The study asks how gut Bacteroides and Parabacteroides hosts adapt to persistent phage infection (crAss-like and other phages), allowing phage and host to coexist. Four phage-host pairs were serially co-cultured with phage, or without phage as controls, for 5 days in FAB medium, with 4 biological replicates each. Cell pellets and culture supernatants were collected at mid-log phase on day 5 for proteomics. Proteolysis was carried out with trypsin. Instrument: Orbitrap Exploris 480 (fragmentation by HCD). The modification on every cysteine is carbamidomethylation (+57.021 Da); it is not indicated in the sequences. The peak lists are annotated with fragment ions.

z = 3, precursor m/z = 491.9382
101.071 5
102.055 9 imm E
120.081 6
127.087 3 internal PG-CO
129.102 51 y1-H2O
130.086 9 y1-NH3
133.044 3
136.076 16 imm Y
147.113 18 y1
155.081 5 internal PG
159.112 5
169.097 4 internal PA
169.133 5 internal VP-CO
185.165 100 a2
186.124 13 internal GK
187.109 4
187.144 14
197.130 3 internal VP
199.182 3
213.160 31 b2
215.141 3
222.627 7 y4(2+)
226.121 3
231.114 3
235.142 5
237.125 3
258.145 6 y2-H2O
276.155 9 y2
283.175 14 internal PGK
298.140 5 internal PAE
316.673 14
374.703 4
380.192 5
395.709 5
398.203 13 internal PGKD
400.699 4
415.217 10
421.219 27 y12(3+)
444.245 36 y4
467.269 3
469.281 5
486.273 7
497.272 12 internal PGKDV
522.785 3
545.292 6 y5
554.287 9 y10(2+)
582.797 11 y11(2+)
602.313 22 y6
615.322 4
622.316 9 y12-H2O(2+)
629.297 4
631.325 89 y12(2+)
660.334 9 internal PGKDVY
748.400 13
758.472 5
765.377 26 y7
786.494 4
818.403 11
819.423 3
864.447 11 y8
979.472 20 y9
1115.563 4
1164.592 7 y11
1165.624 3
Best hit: LVPGKDVYGTPAEK
Confidence: secure
Not ruled out: none found
Formula: C67H108N16O21 | Calculated monoisotopic mass: 1472.7875 Da | Error: +3.6 ppm | Matched intensity: 78% | Cleavages seen: 11 of 13 | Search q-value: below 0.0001 | Neutral mass: 1472.793 Da | Residues the ladder does not order: L1-V2, P11-A12